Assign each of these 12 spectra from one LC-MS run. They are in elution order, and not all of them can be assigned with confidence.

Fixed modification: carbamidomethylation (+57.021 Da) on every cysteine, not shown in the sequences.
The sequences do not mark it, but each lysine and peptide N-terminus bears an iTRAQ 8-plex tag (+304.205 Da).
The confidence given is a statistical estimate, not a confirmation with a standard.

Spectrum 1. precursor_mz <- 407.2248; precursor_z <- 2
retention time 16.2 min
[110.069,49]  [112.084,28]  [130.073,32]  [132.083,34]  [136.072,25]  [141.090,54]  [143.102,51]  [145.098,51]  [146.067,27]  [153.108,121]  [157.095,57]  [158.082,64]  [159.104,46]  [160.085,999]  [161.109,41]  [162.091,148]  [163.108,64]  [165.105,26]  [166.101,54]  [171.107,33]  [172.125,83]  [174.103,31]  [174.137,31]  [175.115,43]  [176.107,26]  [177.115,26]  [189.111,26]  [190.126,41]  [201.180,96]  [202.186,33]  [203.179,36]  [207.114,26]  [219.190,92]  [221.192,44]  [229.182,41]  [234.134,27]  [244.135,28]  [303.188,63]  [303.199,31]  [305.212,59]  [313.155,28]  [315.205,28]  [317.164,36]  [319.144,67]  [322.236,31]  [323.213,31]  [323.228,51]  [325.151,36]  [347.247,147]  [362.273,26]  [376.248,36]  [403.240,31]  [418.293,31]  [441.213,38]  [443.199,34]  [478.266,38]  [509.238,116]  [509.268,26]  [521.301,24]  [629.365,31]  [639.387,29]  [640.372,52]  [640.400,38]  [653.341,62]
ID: no reliable match

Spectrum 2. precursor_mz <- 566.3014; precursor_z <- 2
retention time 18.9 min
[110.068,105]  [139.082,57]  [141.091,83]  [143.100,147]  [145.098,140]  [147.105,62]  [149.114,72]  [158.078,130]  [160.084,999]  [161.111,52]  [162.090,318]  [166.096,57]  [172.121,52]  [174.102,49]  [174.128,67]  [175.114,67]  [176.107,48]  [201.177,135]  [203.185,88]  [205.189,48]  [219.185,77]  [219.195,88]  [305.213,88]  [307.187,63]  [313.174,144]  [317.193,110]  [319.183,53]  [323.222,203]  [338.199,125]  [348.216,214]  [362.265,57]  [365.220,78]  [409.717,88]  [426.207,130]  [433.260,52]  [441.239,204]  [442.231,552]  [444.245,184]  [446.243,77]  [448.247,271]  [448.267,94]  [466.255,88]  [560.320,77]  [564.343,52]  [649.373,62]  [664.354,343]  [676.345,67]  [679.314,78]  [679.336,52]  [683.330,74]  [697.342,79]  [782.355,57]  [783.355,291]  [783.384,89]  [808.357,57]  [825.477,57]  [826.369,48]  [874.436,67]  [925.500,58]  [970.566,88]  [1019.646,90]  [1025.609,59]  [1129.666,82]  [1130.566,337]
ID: none found

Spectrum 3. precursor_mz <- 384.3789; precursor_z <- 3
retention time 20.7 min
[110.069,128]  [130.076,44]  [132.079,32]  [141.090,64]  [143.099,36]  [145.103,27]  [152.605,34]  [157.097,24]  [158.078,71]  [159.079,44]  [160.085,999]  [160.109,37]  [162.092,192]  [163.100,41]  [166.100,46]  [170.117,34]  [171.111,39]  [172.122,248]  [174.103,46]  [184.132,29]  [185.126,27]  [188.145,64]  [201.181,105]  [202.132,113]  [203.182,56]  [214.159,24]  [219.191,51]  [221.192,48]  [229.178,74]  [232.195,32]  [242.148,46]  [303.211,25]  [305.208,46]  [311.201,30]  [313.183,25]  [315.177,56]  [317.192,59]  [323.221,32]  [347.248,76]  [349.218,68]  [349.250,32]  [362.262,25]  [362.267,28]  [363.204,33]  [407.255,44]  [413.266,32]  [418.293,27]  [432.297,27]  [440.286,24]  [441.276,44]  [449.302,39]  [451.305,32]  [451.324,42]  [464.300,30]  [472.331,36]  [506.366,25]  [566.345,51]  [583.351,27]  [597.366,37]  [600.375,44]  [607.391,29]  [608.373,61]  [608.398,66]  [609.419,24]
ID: unknown

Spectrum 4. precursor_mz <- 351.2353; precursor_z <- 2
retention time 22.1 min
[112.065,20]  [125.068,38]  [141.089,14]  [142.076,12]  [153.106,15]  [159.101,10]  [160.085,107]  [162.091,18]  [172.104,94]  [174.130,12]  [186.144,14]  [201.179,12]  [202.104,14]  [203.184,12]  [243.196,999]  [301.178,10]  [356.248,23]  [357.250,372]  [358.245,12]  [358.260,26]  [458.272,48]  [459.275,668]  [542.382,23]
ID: no reliable match

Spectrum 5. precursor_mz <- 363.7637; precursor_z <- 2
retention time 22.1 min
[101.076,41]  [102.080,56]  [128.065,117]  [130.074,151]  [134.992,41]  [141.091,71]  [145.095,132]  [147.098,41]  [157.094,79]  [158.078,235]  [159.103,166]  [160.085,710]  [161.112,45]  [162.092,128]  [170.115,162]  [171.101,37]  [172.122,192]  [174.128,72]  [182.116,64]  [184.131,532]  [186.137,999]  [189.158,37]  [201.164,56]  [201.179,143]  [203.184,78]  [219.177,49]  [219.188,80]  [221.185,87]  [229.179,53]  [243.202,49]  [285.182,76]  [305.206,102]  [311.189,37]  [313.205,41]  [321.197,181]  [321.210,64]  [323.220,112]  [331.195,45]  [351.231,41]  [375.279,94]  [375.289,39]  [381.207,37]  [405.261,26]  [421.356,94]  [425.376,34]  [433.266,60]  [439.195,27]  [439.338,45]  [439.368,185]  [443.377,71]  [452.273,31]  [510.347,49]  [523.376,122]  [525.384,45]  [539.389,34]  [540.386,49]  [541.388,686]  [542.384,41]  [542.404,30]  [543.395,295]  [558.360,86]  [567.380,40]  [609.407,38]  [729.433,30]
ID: no confident match

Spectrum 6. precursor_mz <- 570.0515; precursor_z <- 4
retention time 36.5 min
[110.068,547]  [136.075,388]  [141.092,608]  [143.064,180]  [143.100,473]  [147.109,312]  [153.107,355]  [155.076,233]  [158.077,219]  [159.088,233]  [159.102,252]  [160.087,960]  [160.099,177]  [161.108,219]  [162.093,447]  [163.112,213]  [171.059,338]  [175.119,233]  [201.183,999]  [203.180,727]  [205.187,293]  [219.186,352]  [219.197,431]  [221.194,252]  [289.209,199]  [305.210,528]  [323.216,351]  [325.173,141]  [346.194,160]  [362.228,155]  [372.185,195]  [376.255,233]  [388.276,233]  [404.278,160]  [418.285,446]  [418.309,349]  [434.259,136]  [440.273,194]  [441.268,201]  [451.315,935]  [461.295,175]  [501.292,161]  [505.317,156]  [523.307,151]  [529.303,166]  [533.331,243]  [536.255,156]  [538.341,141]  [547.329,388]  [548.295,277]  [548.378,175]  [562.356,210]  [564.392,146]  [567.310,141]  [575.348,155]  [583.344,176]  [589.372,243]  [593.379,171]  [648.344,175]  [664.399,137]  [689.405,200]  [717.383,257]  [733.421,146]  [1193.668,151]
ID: not identified

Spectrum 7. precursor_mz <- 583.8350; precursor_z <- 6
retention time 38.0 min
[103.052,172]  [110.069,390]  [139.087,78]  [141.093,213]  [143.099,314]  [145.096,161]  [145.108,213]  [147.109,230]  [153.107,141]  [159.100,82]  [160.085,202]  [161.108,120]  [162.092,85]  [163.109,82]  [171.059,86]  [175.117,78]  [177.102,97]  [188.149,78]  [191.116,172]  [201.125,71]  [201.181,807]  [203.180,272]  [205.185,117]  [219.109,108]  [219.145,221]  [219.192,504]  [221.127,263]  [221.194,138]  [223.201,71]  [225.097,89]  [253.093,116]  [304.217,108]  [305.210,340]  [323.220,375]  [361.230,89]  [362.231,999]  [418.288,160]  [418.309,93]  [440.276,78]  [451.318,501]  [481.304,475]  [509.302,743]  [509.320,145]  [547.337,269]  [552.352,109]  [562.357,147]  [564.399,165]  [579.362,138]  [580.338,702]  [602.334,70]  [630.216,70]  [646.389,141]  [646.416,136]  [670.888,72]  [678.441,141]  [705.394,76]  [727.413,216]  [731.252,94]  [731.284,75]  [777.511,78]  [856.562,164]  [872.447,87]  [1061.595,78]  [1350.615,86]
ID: none found

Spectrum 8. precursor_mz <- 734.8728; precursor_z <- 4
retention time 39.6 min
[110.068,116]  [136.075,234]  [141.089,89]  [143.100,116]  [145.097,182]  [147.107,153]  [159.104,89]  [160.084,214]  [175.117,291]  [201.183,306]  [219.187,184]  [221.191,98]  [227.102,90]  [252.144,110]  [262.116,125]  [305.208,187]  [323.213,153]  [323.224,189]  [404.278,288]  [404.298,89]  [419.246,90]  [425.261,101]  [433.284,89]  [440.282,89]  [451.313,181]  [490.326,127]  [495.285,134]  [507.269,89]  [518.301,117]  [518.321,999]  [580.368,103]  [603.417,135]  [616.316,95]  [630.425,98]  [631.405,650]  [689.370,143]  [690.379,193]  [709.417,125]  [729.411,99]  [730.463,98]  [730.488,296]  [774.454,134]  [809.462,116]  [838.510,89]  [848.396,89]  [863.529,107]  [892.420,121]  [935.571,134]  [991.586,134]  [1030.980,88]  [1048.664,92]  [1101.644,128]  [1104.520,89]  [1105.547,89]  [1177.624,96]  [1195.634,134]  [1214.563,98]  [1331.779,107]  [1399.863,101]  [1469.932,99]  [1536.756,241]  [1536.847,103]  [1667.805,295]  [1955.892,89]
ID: none found

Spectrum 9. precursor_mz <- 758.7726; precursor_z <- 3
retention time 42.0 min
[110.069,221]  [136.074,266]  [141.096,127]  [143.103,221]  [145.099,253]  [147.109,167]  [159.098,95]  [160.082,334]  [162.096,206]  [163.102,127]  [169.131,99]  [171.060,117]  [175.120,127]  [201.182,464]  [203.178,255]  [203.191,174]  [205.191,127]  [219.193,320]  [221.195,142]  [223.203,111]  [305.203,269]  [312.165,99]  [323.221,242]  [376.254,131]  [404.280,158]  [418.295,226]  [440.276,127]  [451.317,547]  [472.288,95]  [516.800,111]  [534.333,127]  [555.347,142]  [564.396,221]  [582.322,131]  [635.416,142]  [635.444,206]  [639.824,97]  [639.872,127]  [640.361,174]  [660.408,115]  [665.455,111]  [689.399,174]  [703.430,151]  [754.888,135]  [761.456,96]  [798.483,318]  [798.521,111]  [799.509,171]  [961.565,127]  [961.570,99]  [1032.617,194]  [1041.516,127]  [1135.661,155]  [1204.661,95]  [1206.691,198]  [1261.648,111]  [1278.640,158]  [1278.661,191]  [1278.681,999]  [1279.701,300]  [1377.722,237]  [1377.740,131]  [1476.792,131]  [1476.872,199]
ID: no reliable match

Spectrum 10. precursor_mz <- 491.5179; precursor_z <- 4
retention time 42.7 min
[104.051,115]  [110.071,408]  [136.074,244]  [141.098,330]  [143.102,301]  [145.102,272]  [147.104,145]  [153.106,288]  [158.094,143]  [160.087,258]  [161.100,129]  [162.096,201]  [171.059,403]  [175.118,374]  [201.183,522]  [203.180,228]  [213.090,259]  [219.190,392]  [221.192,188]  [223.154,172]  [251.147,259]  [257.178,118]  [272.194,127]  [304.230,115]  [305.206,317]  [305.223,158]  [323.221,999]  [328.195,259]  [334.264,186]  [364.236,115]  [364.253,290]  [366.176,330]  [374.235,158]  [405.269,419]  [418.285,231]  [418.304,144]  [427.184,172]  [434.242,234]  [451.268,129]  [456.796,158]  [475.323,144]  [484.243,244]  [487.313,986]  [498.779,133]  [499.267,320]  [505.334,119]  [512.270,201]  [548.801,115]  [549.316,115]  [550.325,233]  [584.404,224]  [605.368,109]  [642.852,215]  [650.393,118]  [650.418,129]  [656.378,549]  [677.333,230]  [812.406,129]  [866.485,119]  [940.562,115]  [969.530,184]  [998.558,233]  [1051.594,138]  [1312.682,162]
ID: unassigned

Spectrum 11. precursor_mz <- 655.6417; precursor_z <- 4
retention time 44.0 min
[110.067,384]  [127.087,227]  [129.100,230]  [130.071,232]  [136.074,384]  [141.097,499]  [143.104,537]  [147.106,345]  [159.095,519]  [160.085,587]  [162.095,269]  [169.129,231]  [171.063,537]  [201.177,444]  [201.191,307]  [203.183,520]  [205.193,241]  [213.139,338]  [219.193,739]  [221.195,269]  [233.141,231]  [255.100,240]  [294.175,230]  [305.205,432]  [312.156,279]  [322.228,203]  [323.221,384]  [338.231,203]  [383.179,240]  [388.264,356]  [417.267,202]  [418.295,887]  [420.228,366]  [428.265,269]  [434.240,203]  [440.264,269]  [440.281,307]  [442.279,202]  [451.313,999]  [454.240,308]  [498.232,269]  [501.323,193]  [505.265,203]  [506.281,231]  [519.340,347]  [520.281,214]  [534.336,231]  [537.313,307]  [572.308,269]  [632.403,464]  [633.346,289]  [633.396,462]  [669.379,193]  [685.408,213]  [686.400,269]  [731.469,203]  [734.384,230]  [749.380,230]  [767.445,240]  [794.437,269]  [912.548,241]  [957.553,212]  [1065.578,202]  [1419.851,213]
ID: unidentified

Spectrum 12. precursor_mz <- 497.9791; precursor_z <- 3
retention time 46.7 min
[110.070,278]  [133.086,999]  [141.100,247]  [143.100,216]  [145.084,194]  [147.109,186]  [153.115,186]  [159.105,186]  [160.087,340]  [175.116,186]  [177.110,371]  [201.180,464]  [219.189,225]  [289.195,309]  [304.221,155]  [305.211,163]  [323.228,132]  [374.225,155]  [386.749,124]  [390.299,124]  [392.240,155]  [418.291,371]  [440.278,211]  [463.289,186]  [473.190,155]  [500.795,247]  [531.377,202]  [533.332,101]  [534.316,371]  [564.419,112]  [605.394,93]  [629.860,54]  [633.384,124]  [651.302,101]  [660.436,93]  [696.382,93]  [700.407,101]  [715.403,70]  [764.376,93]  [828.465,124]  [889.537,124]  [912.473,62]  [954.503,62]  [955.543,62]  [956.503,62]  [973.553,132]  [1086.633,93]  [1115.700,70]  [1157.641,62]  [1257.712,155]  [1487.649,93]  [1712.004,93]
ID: unassigned

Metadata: The analysed material came from Mus musculus. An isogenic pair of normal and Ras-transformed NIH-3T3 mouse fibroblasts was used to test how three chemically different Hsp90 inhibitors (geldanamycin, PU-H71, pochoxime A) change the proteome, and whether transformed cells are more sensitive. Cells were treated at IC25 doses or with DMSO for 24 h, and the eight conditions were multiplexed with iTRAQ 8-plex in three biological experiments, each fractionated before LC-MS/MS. Cell pellets after 24 h inhibitor or DMSO treatment; tryptic digestion, iTRAQ 8-plex labelling, peptide fractionation, LC-MS/MS on TripleTOF 5600, quantification with ProteinPilot. The sample: material: cultured fibroblast cells; time: 24 h treatment; medium: DMEM with 10% fetal bovine serum; mixed in run: normal NIH-3T3 and Ras-transformed NIH-3T3 cells treated with vehicle (DMSO), geldanamycin, PU-H71 or pochoxime A. Cleaved with trypsin. Which instrument? TripleTOF 5600.